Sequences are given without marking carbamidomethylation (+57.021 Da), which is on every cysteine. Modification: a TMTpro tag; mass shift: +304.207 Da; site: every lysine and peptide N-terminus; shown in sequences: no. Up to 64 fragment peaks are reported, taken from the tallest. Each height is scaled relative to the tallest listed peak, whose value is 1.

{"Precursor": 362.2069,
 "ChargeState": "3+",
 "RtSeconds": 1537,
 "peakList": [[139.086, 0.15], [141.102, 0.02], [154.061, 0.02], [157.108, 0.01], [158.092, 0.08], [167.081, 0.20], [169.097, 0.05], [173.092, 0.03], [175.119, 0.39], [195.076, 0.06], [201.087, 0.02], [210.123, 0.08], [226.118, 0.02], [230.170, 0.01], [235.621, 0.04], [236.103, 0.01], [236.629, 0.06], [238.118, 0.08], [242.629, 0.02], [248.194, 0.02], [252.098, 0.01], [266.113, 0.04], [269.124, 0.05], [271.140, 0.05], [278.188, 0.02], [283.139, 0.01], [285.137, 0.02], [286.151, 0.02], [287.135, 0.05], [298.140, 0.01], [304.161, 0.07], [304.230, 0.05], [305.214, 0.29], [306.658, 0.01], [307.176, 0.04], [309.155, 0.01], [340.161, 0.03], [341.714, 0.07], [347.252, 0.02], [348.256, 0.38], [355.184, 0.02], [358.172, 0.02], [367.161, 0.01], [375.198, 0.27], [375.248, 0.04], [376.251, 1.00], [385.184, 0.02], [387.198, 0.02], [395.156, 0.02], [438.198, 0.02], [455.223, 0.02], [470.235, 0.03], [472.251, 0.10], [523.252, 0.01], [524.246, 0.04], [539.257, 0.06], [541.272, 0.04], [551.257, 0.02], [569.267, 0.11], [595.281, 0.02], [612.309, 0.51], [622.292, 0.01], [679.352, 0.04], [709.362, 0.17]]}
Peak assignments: y1 = 175.12, y2 = 304.16, y3 = 375.20, y4 = 472.25, y4 2+ = 236.63, y5 = 541.27, y5 2+ = 271.14, y6 = 612.31, y6 2+ = 306.66, y7 = 709.36, y7 2+ = 355.18, b1 = 376.25, y1-H2O = 157.11, y1-NH3 = 158.09, y2-H2O = 286.15, y2-NH3 = 287.14, y3-NH3 = 358.17, y4-NH3 = 455.22, y5-NH3 = 524.25, y6-NH3 = 595.28, a1 = 348.26, internal S(-h2o)P-CO = 139.09, internal PA-CO = 141.10, internal S(-h2o)P = 167.08, internal PA = 169.10, internal AE-CO = 173.09, internal AE = 201.09, internal PAS(-h2o) = 238.12, internal PAE = 298.14, internal AS(-h2o)PA = 309.16, internal S(-h2o)PAE = 367.16, tag ion = 305.21
Peptide: APAS(-h2o)PAER
Probability correct: 90%
Lower-ranked matches: n/a
Mods: dehydration on S4
Elemental formula: C41[13C]7H78N12[15N]2O14
Calculated mass: 1083.5997 Da
Intensity explained: 80%
Bonds covered: 7 of 7
Protein: Rho GTPase-activating protein 33 (ARHGAP33, O14559)
Location: 567-574
Precursor neutral mass: 1083.599 Da
Residues the ladder does not order: none

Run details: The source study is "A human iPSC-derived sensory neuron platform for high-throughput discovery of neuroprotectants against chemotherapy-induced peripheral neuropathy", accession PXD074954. The sample was sourced from Homo sapiens. Sample conditions: run type: fraction series; extract: Fe-NTA phosphopeptide enrichment; fraction: 19. The protease here was trypsin. Acquired on Orbitrap Ascend with HCD.